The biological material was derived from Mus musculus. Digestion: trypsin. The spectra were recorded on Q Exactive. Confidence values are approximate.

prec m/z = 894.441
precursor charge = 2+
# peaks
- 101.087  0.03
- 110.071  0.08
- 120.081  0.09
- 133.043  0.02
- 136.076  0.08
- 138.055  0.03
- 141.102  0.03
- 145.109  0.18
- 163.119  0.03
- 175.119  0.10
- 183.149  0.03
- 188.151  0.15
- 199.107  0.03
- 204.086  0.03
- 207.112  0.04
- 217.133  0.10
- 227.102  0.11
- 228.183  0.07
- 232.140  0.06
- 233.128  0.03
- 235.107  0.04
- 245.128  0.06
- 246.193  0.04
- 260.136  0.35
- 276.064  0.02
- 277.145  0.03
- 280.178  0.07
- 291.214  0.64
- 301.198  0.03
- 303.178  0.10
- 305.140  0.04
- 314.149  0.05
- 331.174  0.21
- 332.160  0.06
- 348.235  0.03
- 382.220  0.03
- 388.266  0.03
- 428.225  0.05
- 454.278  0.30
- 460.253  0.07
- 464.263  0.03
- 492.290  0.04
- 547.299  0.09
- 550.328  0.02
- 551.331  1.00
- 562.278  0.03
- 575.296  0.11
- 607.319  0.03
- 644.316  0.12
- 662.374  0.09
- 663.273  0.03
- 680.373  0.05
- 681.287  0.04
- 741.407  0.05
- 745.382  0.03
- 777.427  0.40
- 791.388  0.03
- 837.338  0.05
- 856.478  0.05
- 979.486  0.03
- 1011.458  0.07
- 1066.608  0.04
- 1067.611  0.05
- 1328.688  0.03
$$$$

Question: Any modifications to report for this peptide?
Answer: Yes, this peptide carries an iTRAQ 4-plex tag on the N-terminus and an iTRAQ 4-plex tag on K13.

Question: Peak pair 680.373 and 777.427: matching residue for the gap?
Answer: The distance between the peaks is 97.054, which fits the residue mass of proline (P), 97.053.

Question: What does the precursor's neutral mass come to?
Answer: 1786.867 Da = 2 × (m/z − 1.00728).

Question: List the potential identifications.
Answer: (itraq4)-DAPFSFSDPEPYK(itraq4), probability 0.99

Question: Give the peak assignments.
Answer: y1 +K(itraq4) (291.21) | y2 +Y (454.28) | y3 +P (551.33) | y4 +E (680.37) | y5 +P (777.43) | y7 +SD (979.49) | b1 +(itraq4)-D (260.14) | b2 +A (331.17) | b3 +P (428.23) | b4 +F (575.30) | b8 (1011.46) | b5-H2O (644.32) | b6-H2O (791.39) | a1 (232.14) | a2 (303.18) | a4 (547.30) | int(PE-CO) (199.11) | int(FS-CO) (207.11) | int(PF-CO) (217.13) | int(PE) (227.10) | int(FS) (235.11) | int(PF) (245.13) | int(PFS-H2O) (314.15) | int(PFS) (332.16) | int(PFSFSD) (681.29) | Imm-F (120.08) | Imm-Y (136.08) | tag ion (145.11)

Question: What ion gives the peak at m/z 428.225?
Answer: The peak at m/z 428.225 is assigned to b3, which represents the first 3 residues (DAP), charge 1+.

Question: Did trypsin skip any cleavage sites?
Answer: None.